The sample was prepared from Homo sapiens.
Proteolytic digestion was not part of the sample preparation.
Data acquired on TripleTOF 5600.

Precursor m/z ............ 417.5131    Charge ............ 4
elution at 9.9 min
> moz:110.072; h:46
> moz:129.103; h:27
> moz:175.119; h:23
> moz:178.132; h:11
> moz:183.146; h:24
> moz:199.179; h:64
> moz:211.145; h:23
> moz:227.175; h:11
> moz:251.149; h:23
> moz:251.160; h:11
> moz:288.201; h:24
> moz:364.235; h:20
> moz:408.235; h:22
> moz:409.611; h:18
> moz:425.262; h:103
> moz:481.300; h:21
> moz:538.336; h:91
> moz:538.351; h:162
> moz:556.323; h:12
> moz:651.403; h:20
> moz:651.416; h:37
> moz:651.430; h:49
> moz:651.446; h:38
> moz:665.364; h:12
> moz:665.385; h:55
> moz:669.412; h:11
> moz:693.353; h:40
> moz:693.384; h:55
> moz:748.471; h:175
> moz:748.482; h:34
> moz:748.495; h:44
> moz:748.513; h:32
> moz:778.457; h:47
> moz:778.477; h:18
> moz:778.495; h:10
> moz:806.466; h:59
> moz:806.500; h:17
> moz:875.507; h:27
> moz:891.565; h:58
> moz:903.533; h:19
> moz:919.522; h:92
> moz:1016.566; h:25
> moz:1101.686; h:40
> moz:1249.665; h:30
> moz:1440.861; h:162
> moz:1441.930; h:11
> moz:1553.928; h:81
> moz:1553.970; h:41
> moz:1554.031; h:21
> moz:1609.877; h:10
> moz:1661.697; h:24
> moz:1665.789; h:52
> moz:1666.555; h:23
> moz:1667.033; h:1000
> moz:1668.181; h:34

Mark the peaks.
175.119  y_1 +R
288.201  y_2 +L
425.262  y_3 +H
538.351  y_4 +L
651.430  y_5 +L
748.482  y_6 +P
1440.861  y_12
1553.928  y_13 +I
227.175  b_2 +LI
408.235  y_3-NH3
199.179  a_2
1667.033  precursor
364.235  internal-LLH
110.072  imm(H)

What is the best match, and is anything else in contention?
1) LIKERAAHPLLHLR (0.99)

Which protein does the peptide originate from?
Leukocyte immunoglobulin-like receptor subfamily B member 4 (LILRB4, Q8NHJ6), residues 155 to 168.